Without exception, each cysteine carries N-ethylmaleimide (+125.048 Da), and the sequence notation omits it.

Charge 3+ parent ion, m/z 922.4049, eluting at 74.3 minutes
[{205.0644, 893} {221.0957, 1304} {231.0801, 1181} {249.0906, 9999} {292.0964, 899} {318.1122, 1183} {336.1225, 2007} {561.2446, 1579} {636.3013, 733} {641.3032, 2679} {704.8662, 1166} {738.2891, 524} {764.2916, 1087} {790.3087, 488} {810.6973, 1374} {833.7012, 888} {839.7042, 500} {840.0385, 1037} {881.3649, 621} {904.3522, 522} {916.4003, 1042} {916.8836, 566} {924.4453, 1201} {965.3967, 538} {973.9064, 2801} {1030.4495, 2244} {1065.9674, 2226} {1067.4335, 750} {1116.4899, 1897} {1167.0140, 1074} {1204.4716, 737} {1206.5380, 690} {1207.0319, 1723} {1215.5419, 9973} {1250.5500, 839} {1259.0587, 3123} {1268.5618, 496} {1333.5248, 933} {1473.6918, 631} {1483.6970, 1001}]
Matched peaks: 561.2446 = y4 | 790.3087 = y6 | 904.3522 = y7 | 1204.4716 = y9 | 1333.5248 = y10 | 881.3649 = y14++ | 916.8836 = y15++ | 973.9064 = y16++ | 1030.4495 = y17++ | 1065.9674 = y18++ | 1116.4899 = y19++ | 1167.0140 = y20++ | 1215.5419 = y21++ | 810.6973 = y21+++ | 1259.0587 = y22++ | 839.7042 = y22+++ | 249.0906 = b2 | 336.1225 = b3 | 965.3967 = y16-NH3++ | 1206.5380 = y21-H2O++ | 1207.0319 = y21-NH3++ | 1250.5500 = y22-NH3++ | 231.0801 = b2-H2O | 318.1122 = b3-H2O | 221.0957 = a2 | 916.4003 = precursor-H2O+++ | 840.0385 = y22+++ 13C
Best candidate: M[Oxidation]TSPTTAINATNNVEHYNNDCGTR (prob. 99%)
Modified residues: oxidation on M1 | Chemical formula: C111H173N35O44S2 | Explained intensity: 80% | Bond coverage: 14 of 23 | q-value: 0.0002

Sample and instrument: Sample organism: Drosophila melanogaster. Protease used: trypsin. Acquired on Q Exactive Plus with HCD.